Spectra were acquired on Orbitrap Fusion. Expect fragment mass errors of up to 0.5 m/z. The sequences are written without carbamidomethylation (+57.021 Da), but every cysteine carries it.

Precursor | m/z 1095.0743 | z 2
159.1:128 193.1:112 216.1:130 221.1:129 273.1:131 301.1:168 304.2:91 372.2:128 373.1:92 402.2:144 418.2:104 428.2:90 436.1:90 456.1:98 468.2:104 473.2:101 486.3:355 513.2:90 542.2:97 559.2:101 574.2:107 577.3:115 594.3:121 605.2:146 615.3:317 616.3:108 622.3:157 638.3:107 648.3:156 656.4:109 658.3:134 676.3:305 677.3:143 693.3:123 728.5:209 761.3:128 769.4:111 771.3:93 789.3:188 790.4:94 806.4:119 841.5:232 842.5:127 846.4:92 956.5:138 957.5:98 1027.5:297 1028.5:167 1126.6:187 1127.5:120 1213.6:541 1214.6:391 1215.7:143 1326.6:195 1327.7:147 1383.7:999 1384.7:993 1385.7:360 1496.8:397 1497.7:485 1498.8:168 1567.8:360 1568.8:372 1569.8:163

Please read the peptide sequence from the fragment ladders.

Precursor: m/z 1095.0743; charge: 2+; neutral mass: 2188.134 Da.

The y ions, taken from the C-terminus, build up from water plus a proton (19.018):
y 486.3: +467.3 = a gap of unknown composition
y 615.3: +129.0 = E
y 728.5: +113.2 = L/I
y 841.5: +113.0 = L/I
y 956.5: +115.0 = D
y 1027.5: +71.0 = A
y 1126.6: +99.1 = V
y 1213.6: +87.0 = S
y 1326.6: +113.0 = L/I
y 1383.7: +57.1 = G
y 1496.8: +113.1 = L/I
y 1567.8: +71.0 = A
End of the y ladder to MH+: 621.3 = a gap of unknown composition

b series, N-terminal residue first, counted from a proton (1.007):
b2 221.1: +220.1 = a gap, perhaps G + Y
b4 436.1: +215.0 = a gap, perhaps K/Q + S, or N + T
b5 622.3: +186.2 = W
b6 693.3: +71.0 = A
b7 806.4: +113.1 = L/I

That gives {220.1}{215.0}WALGLSVADLLE{467.3}; these steps do not settle the rest. L stands for leucine or isoleucine, which have the same mass.

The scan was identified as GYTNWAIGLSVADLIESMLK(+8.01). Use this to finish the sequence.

GY weighs 220.085, for the gap of 220.1.
TN weighs 215.091, for the gap of 215.0.
SMLK(+8.01) weighs 467.266, for the gap of 467.3.
Total: 2188.133 Da calculated, 2188.134 Da from the precursor.

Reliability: 0.99
Assignments: 1383.7: y13, 1384.7: y13 M+1, 1213.6: y11, 1496.8: y14, 1214.6: y11 M+1, 1568.8: y15 M+1, 1567.8: y15, 486.3: y4, 615.3: y5, 676.3: b6-NH3, 1027.5: y9, 841.5: y7, 728.5: y6, 1326.6: y12, 789.3: b7-NH3, 1126.6: y10, 1028.5: y9 M+1, 622.3: b5, 1327.7: y12 M+1, 605.2: b5-NH3, 677.3: b6-NH3 M+1, 956.5: y8, 221.1: b2, 159.1: immonium W, 842.5: y7 M+1, 693.3: b6, 594.3: a5, 1127.5: y10 M+1, 806.4: b7, 193.1: a2, 616.3: y5 M+1, 418.2: b4-H2O, 468.2: y4-H2O, 957.5: y8 M+1, 790.4: b7-NH3 M+1, 846.4: b8-NH3, 304.2: b3-H2O, 436.1: b4